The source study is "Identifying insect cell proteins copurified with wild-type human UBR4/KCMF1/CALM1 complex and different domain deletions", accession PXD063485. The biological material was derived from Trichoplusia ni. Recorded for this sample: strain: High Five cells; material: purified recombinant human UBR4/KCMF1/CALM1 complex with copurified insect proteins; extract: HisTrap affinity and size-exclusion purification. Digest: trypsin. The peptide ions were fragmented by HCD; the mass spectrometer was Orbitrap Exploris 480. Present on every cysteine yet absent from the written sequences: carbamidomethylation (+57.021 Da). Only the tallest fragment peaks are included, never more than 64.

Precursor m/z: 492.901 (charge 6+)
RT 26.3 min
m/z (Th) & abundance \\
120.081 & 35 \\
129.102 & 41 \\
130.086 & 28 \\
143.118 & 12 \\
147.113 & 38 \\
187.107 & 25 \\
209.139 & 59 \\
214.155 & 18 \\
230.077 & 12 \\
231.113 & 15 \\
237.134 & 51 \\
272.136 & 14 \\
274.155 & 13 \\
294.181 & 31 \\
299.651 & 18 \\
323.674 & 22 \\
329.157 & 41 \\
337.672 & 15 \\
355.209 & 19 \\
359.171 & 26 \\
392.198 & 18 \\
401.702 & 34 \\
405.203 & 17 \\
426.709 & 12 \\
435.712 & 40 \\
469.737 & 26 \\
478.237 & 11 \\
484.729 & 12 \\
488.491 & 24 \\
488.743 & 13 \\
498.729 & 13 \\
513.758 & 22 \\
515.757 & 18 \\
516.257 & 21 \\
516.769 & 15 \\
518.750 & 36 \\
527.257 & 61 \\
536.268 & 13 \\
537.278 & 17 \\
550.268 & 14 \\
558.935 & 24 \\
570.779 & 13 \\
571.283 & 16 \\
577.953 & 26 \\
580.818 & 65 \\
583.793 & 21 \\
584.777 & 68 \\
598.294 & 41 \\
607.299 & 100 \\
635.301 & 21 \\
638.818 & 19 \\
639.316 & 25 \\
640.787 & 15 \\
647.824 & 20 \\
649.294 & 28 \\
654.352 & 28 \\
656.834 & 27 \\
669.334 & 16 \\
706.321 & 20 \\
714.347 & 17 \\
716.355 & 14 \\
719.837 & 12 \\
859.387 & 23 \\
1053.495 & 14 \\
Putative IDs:
- RDGPSNRSPSNENNDVSERATAAGDHAK (99%)
Matched intensity: 49%
Taxon: Trichoplusia ni
Neutral mass: 2951.362 Da
Order not shown by the fragments: R1-D2, P4-R7, P9-N11, S17-T21, G24-D25, H26-A27
Fragment annotation: y1-H2O (129.102); y1-NH3 (130.086); y1 (147.113); VS internal (187.107); ND internal (230.077); b2 (272.136); y6^2+ (299.651); b3 (329.157); y3 (355.209); b7^2+ (392.198); y12^3+ (405.203); b8-H2O^2+ (426.709); b8^2+ (435.712); b10-H2O^2+ (518.750); y5 (527.257); b11^2+ (584.777); y6 (598.294); y12^2+ (607.299); PSNRSP internal (639.316); b12-NH3^2+ (640.787); y13-H2O^2+ (647.824); b12^2+ (649.294); y13^2+ (656.834); y7 (669.334); b13^2+ (706.321); y14^2+ (714.347)